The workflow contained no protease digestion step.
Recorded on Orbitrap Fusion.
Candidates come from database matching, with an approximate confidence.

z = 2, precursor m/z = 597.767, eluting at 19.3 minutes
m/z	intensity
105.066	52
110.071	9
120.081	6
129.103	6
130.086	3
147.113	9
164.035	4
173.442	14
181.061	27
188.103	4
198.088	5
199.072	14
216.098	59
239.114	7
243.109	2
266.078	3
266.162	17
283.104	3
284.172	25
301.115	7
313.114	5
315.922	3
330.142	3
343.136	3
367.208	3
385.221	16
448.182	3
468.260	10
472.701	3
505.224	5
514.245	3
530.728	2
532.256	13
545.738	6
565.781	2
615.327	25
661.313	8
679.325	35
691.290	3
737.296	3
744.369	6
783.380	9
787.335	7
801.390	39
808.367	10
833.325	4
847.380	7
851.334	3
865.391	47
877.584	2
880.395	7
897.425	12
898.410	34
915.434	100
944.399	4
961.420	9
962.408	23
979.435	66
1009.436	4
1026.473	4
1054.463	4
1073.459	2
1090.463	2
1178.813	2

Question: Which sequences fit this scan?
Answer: SQNGEFM(ox)THK
Confidence: 0.99

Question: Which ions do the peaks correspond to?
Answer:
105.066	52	?
110.071	9	Imm-H
120.081	6	Imm-F
129.103	6	y1-18
130.086	3	y1-17
147.113	9	y1
164.035	4	?
173.442	14	?
181.061	27	?
188.103	4	a2
198.088	5	b2-18
199.072	14	b2-17
216.098	59	b2
239.114	7	TH internal
243.109	2	QN internal
266.078	3	?
266.162	17	y2-18
283.104	3	NGE-18 internal
284.172	25	y2
301.115	7	NGE internal
313.114	5	b3-17
315.922	3	?
330.142	3	b3
343.136	3	?
367.208	3	y3-18
385.221	16	y3
448.182	3	NGEF internal
468.260	10	y4-64
472.701	3	?
505.224	5	?
514.245	3	y4-18
530.728	2	?
532.256	13	y4
545.738	6	y9-17^2
565.781	2	?
615.327	25	y5-64
661.313	8	y5-18
679.325	35	y5
691.290	3	?
737.296	3	?
744.369	6	y6-64
783.380	9	?
787.335	7	?
801.390	39	y7-64
808.367	10	y6
833.325	4	?
847.380	7	y7-18
851.334	3	?
865.391	47	y7
877.584	2	?
880.395	7	?
897.425	12	?
898.410	34	?
915.434	100	y8-64
944.399	4	?
961.420	9	y8-18
962.408	23	y8-17
979.435	66	y8
1009.436	4	?
1026.473	4	?
1054.463	4	?
1073.459	2	?
1090.463	2	y9-17
1178.813	2	?